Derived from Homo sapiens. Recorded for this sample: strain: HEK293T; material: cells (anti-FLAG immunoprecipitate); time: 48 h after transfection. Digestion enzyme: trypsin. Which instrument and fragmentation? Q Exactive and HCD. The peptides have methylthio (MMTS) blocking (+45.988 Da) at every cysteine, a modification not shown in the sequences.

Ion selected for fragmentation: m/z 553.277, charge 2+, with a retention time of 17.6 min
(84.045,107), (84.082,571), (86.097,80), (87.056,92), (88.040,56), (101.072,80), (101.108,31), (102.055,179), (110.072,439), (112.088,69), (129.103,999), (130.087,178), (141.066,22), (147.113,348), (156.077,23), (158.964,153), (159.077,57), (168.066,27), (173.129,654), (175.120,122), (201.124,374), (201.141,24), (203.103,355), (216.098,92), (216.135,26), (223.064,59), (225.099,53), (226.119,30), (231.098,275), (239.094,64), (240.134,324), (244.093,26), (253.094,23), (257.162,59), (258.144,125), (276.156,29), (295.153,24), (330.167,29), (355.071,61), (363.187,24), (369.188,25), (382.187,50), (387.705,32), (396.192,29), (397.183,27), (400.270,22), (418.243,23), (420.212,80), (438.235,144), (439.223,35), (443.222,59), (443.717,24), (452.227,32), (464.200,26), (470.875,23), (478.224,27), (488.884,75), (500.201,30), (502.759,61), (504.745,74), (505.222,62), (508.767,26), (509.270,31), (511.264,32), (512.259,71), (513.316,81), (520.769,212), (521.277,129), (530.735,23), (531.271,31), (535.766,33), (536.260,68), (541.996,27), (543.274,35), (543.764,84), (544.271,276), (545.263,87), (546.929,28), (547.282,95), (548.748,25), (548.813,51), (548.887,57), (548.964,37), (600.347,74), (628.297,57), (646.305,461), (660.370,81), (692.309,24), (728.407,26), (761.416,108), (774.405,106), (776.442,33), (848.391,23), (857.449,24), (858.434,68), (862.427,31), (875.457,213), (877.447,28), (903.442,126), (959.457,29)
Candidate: TENTLERN(+0.98)K (prob. 99%)
Mods: deamidation on N8
Molecular formula: C44H76N14O19
Explained intensity: 42%
Order not fixed by the main ion series: R7-N8
Fragment annotation: 84.045 E-H2O immonium; 84.082 K-NH3 immonium; 86.097 L/I immonium; 87.056 N immonium; 101.108 K immonium; 102.055 E immonium; 112.088 R-NH3 immonium; 129.103 y(1)-H2O; 130.087 y(1)-NH3; 147.113 y(1); 203.103 a(2); 231.098 b(2); 418.243 y(3); 438.235 y(7)(2+); 502.759 y(8)(2+); 544.271 precursor-H2O(2+); 547.282 y(4); 660.370 y(5); 761.416 y(6); 857.449 y(7)-H2O; 858.434 y(7)-NH3; 875.457 y(7); 959.457 b(8)